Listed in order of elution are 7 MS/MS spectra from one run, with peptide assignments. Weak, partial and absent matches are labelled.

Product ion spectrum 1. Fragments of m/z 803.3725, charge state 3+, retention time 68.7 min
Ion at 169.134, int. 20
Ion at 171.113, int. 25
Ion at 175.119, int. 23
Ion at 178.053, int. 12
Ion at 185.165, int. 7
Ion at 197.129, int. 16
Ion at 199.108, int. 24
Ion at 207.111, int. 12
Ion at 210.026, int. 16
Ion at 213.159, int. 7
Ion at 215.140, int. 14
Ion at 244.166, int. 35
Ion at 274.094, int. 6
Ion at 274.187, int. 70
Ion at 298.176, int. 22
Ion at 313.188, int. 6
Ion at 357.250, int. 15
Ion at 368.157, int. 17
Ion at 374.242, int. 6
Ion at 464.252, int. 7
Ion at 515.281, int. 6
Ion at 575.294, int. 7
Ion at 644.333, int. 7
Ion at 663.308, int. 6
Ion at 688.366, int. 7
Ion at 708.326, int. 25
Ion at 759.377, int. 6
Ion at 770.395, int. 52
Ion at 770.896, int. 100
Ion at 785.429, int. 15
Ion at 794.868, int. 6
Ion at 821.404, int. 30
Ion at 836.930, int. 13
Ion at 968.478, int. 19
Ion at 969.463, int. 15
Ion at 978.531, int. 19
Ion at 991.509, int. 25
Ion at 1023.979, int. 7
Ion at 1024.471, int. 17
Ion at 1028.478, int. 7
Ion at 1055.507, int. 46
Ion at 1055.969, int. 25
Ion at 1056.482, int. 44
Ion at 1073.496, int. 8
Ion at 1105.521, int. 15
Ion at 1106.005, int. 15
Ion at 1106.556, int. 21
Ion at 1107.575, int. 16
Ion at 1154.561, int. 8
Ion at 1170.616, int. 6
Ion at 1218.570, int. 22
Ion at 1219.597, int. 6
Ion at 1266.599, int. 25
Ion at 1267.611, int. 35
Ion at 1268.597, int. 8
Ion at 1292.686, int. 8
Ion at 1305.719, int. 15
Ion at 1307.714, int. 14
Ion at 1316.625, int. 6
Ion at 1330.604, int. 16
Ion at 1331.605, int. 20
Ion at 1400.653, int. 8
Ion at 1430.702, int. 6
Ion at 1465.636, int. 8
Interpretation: TPVSSTNEKDMYSFLEDM[Oxidation]GLK
Estimated probability: 90%
Precursor error: +1.4 ppm
Ion assignments:
mz,ion
171.113,a2
199.108,b2
298.176,b3
464.252,y4
515.281,y5-CH4SO
708.326,y6
821.404,y7
968.478,y8
991.509,y9-CH4SO
1055.507,y9
1055.969,y18^2+
1218.570,y10
1331.605,y11-H2O

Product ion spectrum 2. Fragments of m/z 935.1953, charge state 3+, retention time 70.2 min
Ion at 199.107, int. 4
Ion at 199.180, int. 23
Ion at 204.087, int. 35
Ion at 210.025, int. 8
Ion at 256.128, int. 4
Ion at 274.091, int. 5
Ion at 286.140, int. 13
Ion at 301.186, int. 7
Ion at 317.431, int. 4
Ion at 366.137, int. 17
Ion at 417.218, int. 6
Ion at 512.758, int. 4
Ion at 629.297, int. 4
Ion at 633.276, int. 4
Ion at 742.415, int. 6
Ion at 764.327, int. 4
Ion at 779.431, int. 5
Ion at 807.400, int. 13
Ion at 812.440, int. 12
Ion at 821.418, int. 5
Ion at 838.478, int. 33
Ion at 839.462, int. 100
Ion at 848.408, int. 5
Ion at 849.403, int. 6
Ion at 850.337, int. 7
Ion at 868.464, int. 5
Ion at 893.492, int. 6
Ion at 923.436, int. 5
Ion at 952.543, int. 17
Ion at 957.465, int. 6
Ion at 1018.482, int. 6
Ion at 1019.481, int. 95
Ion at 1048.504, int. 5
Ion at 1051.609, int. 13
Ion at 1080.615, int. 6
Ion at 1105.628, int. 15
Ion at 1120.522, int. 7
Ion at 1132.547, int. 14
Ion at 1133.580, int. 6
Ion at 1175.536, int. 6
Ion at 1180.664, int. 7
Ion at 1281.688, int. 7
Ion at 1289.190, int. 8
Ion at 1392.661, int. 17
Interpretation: LLSGGNTLHLVSTTKTEVIPPLIEN[Deamidated]R
Estimated probability: 75%
Next best: none of these (prob. 25%)
Ion assignments:
mz,ion
199.180,a2
742.415,y6
839.462,y7
868.464,b17-NH3^2+
893.492,b9
952.543,y8
1051.609,y9
1105.628,b11
1180.664,y10
1281.688,y11
1289.190,y24^2+

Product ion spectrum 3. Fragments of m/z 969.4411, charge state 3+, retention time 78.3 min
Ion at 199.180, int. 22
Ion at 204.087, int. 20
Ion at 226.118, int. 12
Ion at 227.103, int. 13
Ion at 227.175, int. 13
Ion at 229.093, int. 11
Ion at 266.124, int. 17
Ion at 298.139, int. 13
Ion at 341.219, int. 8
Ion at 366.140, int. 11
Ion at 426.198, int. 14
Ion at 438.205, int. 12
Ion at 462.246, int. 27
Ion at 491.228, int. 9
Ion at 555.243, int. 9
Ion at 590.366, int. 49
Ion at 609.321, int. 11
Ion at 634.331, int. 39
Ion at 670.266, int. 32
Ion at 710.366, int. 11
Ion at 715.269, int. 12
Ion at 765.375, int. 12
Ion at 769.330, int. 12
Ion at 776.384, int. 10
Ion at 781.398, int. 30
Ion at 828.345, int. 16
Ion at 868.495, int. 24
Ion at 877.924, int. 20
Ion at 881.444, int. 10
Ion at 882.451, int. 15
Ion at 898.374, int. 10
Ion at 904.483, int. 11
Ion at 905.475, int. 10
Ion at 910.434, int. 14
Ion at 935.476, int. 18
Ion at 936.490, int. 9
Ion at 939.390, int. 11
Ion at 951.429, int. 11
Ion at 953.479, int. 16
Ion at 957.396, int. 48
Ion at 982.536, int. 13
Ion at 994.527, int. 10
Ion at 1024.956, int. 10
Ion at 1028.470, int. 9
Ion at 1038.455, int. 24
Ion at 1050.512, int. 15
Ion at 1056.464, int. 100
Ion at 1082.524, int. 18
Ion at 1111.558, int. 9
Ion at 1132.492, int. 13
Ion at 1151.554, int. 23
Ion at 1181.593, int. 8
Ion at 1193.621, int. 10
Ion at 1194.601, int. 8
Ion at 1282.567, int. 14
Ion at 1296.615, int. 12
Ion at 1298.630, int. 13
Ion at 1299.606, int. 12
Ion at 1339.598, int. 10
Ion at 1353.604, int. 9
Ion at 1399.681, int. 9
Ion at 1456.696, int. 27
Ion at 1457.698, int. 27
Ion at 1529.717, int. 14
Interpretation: EGDHEFLEVPEAQEDVEATFPVHQPG
Estimated probability: 99%
Precursor error: -1.0 ppm
Ion assignments:
mz,ion
298.139,PEA internal
426.198,PEAQ internal
438.205,y4
462.246,PVHQ internal
555.243,PEAQE internal
634.331,y6
670.266,PEAQED internal
715.269,b6
781.398,y7
828.345,b7
882.451,y8
935.476,y9-H2O
939.390,b8-H2O
953.479,y9
957.396,b8
1028.470,a9
1038.455,b9-H2O
1056.464,b9
1082.524,y10
1181.593,y11
1282.567,b11
1296.615,y12
1353.604,b12

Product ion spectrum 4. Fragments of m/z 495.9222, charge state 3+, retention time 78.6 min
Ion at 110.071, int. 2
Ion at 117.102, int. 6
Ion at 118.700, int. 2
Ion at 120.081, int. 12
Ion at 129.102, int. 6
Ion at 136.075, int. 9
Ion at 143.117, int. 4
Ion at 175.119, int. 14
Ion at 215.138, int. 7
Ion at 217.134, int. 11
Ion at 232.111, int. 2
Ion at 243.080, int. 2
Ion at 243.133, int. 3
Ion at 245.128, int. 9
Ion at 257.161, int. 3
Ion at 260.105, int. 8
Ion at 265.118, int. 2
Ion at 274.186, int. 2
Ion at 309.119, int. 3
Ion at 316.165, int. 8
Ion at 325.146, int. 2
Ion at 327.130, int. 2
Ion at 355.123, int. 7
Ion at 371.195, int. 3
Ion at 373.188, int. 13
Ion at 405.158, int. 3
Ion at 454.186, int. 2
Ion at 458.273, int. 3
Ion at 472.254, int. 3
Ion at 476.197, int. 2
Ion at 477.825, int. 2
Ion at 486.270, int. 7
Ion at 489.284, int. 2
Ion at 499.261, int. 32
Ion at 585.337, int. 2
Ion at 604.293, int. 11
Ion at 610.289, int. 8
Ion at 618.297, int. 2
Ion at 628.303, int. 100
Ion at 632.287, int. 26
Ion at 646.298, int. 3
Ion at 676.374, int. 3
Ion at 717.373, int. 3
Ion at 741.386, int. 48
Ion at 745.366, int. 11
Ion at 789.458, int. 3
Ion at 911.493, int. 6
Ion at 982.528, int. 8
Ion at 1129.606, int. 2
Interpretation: VC[Carbamidomethyl]PFAGILEN[Ammonia-loss]GAVR
Estimated probability: 70%
Next best: none of these (prob. 30%)
Ion assignments:
mz,ion
120.081,immonium F
175.119,y1
215.138,LE-CO internal
217.134,PF-CO internal
232.111,a2
243.133,LE internal
245.128,PF internal
257.161,y2-NH3
260.105,b2
274.186,y2
316.165,PFA internal
355.123,EN[Ammonia-loss]GA internal
371.195,y7^2+
373.188,PFAG internal
405.158,C[Carbamidomethyl]PF internal
476.197,C[Carbamidomethyl]PFA internal
486.270,PFAGI internal
499.261,y5
604.293,a6
610.289,y6-H2O
628.303,y6
632.287,b6
717.373,a7
741.386,y7
745.366,b7
911.493,y9
982.528,y10
1129.606,y11

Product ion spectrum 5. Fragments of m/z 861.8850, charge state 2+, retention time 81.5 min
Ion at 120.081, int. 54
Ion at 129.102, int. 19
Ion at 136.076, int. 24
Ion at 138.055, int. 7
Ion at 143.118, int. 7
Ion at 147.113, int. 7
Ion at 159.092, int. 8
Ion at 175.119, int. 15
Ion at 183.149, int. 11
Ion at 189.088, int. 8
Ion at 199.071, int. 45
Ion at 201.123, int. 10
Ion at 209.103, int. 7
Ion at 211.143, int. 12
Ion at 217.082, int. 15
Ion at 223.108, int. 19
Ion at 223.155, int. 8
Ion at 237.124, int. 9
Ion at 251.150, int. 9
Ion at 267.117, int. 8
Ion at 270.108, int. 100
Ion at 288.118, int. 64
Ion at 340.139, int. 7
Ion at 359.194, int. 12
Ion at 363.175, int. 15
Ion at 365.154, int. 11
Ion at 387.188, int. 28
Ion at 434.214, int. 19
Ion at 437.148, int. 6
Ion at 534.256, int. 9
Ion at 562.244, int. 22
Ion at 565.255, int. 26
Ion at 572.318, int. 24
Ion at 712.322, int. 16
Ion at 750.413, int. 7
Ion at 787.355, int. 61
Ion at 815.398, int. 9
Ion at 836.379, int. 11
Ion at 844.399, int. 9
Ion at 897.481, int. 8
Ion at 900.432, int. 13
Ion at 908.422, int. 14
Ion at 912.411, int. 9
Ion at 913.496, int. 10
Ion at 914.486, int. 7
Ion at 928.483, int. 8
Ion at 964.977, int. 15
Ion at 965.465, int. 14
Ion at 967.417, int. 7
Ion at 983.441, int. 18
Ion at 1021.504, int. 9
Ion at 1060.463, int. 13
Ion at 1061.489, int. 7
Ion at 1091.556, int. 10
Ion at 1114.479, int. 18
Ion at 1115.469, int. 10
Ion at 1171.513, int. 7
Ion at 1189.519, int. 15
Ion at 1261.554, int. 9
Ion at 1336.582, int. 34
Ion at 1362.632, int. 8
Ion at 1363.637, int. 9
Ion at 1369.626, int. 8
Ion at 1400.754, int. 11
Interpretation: DTAVFEC[Carbamidomethyl]LPQHAMFG
Estimated probability: 99%
Precursor error: +0.7 ppm
Ion assignments:
mz,ion
120.081,immonium F
183.149,LP-CO internal
189.088,a2
199.071,b2-H2O
209.103,HA internal
211.143,LP internal
217.082,b2
223.108,y2
270.108,b3-H2O
288.118,b3
359.194,a4
363.175,PQH internal
387.188,b4
434.214,PQHA internal
437.148,FEC[Carbamidomethyl] internal
534.256,b5
562.244,y5
565.255,PQHAM internal
712.322,PQHAMF internal
787.355,y7
900.432,y8
1060.463,y9
1189.519,y10
1336.582,y11
1369.626,b12

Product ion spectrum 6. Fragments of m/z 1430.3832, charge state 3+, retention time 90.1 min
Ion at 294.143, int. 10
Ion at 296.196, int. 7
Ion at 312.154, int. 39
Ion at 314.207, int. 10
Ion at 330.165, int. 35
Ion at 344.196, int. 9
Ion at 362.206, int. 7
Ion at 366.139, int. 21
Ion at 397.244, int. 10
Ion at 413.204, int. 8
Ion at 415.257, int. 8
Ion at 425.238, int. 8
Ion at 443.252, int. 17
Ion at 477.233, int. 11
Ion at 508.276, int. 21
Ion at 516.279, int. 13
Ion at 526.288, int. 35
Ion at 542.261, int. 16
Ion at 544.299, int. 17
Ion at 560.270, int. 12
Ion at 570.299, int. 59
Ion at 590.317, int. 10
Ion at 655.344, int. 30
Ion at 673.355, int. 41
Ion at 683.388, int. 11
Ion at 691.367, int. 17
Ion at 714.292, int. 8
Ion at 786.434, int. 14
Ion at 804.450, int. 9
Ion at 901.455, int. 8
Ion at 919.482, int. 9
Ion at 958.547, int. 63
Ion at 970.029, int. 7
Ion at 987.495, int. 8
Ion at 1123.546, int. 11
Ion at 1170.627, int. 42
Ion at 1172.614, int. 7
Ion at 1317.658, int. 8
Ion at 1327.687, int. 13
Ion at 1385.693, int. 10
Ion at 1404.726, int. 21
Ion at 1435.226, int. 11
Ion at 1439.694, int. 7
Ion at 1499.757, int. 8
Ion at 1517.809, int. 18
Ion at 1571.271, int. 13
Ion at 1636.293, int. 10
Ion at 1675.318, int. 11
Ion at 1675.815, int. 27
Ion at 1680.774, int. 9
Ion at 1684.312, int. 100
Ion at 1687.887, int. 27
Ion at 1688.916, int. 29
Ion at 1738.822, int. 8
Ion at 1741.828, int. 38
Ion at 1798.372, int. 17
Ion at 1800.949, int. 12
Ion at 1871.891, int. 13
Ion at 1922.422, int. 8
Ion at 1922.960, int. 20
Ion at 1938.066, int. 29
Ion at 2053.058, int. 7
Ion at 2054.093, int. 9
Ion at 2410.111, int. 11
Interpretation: ETVLTFIDPEGSEVDMVEEIDHIGIISFPDFKIPSNPR with an M+3 precursor
Estimated probability: 90%
Ion assignments:
mz,ion
296.196,TVL-H2O internal
312.154,b3-H2O
314.207,TVL internal
330.165,b3
344.196,LTF-H2O internal
362.206,LTF internal
397.244,y7-H2O^2+
415.257,a4
425.238,b4-H2O
443.252,b4
477.233,TFID internal
526.288,b5-H2O
544.299,b5
570.299,y5
673.355,b6-H2O
683.388,y6
691.367,b6
786.434,b7-H2O
804.450,b7
901.455,b8-H2O
919.482,b8
958.547,y8
1170.627,y10
1327.687,y23^2+
1404.726,y12
1517.809,y13
1571.271,y28^2+
1675.318,y30-H2O^2+
1675.815,y30-NH3^2+
1684.312,y30^2+
1687.887,y15
1741.828,y31^2+
1798.372,y32^2+
1871.891,y33^2+
1922.422,y34^2+
1938.066,y17
2053.058,y18

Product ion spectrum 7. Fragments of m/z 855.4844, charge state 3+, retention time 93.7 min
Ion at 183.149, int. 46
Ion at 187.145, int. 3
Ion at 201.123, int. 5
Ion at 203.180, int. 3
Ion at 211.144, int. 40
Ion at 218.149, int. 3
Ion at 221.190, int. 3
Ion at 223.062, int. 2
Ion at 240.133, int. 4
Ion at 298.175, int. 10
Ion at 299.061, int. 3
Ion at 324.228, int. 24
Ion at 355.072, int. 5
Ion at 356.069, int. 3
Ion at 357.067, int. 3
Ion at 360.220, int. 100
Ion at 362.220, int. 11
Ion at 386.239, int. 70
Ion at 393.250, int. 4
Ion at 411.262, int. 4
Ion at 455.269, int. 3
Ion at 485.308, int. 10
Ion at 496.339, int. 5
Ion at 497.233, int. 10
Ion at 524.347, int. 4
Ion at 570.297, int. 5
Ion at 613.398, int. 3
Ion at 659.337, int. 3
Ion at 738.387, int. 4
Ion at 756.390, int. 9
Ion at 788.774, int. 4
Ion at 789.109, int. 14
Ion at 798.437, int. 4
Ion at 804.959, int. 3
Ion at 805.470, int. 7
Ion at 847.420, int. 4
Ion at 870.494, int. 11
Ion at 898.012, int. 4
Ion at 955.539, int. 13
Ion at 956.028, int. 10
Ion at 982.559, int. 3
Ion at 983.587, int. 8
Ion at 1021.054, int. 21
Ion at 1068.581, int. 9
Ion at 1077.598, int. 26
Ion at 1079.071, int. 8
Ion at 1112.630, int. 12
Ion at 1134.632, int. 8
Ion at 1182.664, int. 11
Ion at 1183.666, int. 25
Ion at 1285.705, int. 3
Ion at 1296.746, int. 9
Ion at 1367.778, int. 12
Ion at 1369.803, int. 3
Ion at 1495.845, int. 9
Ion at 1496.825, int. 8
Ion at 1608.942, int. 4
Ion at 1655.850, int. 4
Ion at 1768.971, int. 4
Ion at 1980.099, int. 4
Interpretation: no peptide assigned

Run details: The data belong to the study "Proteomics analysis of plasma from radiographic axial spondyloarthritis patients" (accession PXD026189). The sample comes from Homo sapiens. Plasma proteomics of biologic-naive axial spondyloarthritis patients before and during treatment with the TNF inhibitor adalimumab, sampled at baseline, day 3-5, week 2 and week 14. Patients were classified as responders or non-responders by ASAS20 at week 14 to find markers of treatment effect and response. Sample details: material: depleted plasma; treatment: adalimumab; clinical group: axial spondyloarthritis, non-responder. Proteolytic enzyme: trypsin. Instrument used: Q Exactive HF.